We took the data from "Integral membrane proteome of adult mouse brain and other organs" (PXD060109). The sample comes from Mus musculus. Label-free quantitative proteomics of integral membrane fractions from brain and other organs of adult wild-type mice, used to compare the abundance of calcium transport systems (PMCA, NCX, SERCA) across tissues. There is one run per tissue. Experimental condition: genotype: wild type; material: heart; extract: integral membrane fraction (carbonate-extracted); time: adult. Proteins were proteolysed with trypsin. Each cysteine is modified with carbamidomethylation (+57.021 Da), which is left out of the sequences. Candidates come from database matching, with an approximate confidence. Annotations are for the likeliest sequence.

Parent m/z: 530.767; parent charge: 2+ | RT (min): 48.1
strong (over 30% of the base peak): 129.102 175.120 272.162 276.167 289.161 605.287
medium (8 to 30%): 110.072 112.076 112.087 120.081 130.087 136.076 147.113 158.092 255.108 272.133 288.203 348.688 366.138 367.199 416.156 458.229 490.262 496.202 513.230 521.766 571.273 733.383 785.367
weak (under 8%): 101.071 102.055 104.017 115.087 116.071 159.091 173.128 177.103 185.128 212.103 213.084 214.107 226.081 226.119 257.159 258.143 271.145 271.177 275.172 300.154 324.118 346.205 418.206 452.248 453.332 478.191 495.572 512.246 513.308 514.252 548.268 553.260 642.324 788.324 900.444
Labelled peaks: 175.120: y1; 276.167: y2; 490.262: y4; 605.287: y5; 733.383: y6; 367.199: y6^2; 452.248: y8^2; 571.273: b5; 785.367: b7; 158.092: y1-NH3; 553.260: b5-H2O; 300.154: a3; 521.766: prec-H2O^2; 102.055: imm. E; 112.087: imm. R-NH3
Putative peptide: [+27.9949]-EGLKDVDTR 0.85; else none of these 0.15
Modifications: formylation on the N-terminus
Monoisotopic mass: 1059.5197 Da
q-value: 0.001
Protein match: Iron-sulfur clusters transporter ABCB7, mitochondrial (Abcb7, Q61102)
Position in protein: 110-118
Organism: Mus musculus